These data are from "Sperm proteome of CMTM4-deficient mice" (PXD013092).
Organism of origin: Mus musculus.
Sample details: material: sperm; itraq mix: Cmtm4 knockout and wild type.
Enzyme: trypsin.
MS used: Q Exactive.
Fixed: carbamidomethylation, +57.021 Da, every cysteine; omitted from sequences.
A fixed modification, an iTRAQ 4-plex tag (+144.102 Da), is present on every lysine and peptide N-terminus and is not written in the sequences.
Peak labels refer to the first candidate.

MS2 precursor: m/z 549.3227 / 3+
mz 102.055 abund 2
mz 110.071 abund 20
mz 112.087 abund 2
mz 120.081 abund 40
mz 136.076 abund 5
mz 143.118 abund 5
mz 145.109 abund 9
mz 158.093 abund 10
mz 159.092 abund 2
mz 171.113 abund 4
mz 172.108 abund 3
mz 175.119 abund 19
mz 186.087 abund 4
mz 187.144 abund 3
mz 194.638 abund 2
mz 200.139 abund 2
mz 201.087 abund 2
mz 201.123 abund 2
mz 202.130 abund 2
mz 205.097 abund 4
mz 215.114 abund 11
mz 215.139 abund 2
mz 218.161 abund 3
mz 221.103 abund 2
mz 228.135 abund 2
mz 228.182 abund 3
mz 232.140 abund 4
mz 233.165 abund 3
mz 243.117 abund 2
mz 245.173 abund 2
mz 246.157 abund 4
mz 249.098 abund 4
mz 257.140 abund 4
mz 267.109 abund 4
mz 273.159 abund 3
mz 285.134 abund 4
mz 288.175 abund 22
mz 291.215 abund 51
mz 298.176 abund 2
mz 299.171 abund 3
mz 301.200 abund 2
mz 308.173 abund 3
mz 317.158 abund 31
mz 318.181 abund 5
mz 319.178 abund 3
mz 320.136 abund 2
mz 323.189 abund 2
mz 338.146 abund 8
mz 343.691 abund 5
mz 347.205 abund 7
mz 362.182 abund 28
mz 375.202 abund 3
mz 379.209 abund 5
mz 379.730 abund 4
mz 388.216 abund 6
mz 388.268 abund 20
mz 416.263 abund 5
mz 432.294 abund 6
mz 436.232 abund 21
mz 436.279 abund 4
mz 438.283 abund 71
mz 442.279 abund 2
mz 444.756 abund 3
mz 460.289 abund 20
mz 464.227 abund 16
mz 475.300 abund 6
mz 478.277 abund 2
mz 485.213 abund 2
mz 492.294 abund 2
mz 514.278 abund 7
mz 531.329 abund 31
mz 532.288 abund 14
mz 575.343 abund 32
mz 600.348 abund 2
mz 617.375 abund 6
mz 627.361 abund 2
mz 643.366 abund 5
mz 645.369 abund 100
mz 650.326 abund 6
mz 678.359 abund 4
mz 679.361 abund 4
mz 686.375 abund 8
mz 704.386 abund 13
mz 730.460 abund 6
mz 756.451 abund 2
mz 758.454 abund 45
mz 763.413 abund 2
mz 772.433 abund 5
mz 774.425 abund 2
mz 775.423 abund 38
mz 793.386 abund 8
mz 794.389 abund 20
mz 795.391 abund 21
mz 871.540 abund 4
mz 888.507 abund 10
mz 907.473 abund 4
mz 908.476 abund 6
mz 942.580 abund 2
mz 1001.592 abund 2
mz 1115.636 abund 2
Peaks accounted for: 291.215 y1 +K | 438.283 y2 +F | 575.343 y3 +H | 288.175 y3++ | 704.386 y4 +E | 775.423 y5 +A | 388.216 y5++ | 888.507 y6 +I | 444.756 y6++ | 1001.592 y7 +L | 1115.636 y8 +N | 246.157 b1 +T | 347.205 b2 +T | 460.289 b3 +L | 531.329 b4 +A | 645.369 b5 +N | 758.454 b6 +L | 871.540 b7 +I | 942.580 b8 +A | 686.375 y4-H2O | 343.691 y4-H2O++ | 379.209 y5-H2O++ | 492.294 y7-H2O++ | 442.279 b3-H2O | 627.361 b5-H2O | 218.161 a1 | 432.294 a3 | 617.375 a5 | 730.460 a6 | 158.093 int(AN-CO) | 186.087 int(AN) | 187.144 int(TL-CO) | 200.139 int(NL-CO) | 201.087 int(AE) | 215.139 int(TL) | 228.135 int(NL) | 249.098 int(EH-H2O) | 257.140 int(HF-CO) | 267.109 int(EH) | 285.134 int(HF) | 299.171 int(LAN) | 320.136 int(AEH-H2O) | 338.146 int(AEH) | 485.213 int(AEHF) | 102.055 imm E | 110.071 imm H | 120.081 imm F | 145.109 cleaved tag
Interpretation: TTLANLIAEHFK
Conf.: high, 99%
Calculated mass: 1644.9443 Da
Intensity explained: 64%
Backbone bonds with an ion: 11 of 11
Protein: Adenylate kinase 9 (Ak9, G3UYQ4)
Taxon: Mus musculus